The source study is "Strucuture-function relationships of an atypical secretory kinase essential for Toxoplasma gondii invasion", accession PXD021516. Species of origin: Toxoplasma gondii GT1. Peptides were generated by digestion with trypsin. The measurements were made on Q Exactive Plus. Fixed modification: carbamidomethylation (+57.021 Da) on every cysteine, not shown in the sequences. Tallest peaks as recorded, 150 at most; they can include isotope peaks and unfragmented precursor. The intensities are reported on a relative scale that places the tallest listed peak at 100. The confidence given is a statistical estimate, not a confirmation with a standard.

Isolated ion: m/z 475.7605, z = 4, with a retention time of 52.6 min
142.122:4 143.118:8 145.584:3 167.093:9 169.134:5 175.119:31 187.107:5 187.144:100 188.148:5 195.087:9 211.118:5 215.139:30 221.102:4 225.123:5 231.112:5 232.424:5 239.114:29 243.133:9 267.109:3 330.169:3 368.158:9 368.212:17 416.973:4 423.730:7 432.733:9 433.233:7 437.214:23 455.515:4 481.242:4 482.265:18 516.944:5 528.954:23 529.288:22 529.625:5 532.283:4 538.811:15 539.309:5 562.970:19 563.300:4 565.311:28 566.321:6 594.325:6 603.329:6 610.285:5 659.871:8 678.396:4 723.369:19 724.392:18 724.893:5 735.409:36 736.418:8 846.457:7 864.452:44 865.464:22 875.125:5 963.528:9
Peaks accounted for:
| m/z | ion |
|---|---|
| 175.119 | y1 |
| 187.144 | a2 |
| 188.148 | a2 isotope |
| 211.118 | internal TH-CO |
| 215.139 | b2 |
| 221.102 | internal TH-H2O |
| 225.123 | internal EL-H2O |
| 239.114 | internal TH |
| 243.133 | internal EL |
| 267.109 | internal HE |
| 368.158 | internal THE |
| 368.212 | y6++ |
| 423.730 | y7-H2O++ |
| 432.733 | y7++ |
| 433.233 | y7++ isotope |
| 437.214 | y3 |
| 481.242 | internal LTHE |
| 482.265 | y8++ |
| 528.954 | y13+++ |
| 529.288 | y13+++ isotope |
| 529.625 | y13+++ 2nd isotope |
| 538.811 | y9++ |
| 539.309 | y9++ isotope |
| 565.311 | y4 |
| 594.325 | y10-H2O++ |
| 603.329 | y10++ |
| 659.871 | y11++ |
| 678.396 | y5 |
| 724.392 | y12++ |
| 724.893 | y12++ isotope |
| 735.409 | y6 |
| 736.418 | y6 isotope |
| 846.457 | y7-H2O |
| 864.452 | y7 |
| 963.528 | y8 |
Top hit: TLTHELELVEGLKFDR, 0.99
Mods: none
Chemical formula: C85H138N22O27
Theoretical neutral mass: 1899.0102 Da
Precursor error: +1.4 ppm
Intensity explained: 79%
Cleavages seen: 13 of 15
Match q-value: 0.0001
Protein: Heat shock protein HSP60 (TGGT1_247550, A0A125YNH1)
Protein positions: 204-219
Organism: Toxoplasma gondii
Neutral mass: 1899.013 Da